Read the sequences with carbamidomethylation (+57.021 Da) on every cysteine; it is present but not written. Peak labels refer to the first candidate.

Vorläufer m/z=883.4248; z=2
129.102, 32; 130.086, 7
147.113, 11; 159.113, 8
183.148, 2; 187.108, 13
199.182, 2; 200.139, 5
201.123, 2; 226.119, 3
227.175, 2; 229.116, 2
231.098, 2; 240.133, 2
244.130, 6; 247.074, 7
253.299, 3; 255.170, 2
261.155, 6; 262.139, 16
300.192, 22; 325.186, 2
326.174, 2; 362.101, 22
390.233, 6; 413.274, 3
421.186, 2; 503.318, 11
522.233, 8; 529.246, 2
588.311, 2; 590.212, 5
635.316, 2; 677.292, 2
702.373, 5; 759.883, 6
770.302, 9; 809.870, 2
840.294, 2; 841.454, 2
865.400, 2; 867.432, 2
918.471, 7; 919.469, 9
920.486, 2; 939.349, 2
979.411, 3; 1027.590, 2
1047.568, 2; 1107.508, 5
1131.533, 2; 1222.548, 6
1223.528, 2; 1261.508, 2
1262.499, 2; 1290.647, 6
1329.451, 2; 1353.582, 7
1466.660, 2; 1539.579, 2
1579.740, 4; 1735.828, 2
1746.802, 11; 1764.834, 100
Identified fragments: y1 147.11; y2 261.16; y3 421.19; y4 522.23; y5 635.32; y8 979.41; y9 1107.51; y11 1353.58; y11++ 677.29; y12 1466.66; y13 1579.74; b2 187.11; b3 300.19; b4 413.27; b10 1131.53; y1-H2O 129.10; y1-NH3 130.09; y2-NH3 244.13; a2 159.11
Ranking: {"SVLLMDKDNDITCNK": "almost certain"}
Modified residues: only the fixed ones
Elemental formula: C72H124N20O27S2
Theoretical neutral mass: 1764.8386 Da
Intensity explained: 34%
Bond coverage: 10 of 14
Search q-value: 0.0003
Protein: Alpha-2-macroglobulin bait region domain-containing protein (NEMVEDRAFT_v1g131171, A7STJ7)
Location: 70-84
Species: Nematostella vectensis
Observed mass: 1764.835 Da

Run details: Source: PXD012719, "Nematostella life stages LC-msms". Sample: Nematostella vectensis. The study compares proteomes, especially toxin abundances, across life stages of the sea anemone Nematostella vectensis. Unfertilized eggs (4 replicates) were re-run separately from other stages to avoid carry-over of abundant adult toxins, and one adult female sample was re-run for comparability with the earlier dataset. The protease used was trypsin. Instrument of acquisition: Q Exactive. The peak lists were processed by MaxQuant, which moves fragments of known charge to their 1+ m/z.